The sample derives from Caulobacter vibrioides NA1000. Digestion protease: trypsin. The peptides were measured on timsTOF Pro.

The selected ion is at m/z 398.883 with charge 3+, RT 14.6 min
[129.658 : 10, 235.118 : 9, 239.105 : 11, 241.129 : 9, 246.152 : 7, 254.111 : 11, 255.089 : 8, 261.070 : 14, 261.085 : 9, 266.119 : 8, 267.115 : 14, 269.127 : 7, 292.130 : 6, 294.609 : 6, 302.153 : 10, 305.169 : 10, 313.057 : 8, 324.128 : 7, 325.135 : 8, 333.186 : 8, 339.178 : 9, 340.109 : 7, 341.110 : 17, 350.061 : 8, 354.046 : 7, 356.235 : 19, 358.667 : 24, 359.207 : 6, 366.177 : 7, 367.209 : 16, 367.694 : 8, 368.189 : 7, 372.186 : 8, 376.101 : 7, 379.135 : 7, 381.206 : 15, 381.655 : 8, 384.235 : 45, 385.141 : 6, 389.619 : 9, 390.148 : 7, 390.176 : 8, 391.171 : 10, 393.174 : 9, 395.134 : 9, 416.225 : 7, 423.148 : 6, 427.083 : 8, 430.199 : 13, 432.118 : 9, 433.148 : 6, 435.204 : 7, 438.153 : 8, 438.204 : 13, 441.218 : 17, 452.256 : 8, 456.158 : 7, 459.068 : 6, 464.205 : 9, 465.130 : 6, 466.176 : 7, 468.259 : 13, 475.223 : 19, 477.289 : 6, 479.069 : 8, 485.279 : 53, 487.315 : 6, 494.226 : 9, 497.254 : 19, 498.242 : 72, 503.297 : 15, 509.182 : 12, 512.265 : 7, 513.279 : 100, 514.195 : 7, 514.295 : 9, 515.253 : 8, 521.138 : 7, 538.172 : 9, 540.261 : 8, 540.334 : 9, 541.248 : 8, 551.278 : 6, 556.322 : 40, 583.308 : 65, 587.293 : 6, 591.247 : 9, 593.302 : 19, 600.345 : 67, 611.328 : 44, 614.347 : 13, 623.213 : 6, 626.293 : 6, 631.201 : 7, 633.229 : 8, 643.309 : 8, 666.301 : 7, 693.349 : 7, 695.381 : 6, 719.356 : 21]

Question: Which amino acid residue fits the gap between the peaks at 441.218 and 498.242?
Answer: That is a gap of 57.024, so it matches glycine (G) (residue mass 57.021).

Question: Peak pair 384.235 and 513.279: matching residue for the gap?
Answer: Observed difference: 129.044. Matching residue: glutamate (E). Residue mass: 129.043.

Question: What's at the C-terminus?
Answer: R, arginine.

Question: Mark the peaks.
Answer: {"324.128": "int(GHE)", "367.209": "b3-17", "384.235": "b3", "441.218": "y3", "485.279": "a4", "498.242": "y4", "513.279": "b4", "611.328": "y5"}

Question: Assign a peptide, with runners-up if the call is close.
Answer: RLNEALGHER [99%]

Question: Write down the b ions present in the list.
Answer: b3 and b4.

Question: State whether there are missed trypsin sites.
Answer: 1 missed, following R1.

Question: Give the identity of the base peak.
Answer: mz=513.279; ion=b4; description=the first 4 residues (RLNE), charge 1+

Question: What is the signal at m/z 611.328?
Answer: The signal at m/z 611.328 is annotated y5: the last 5 residues (LGHER), charge 1+.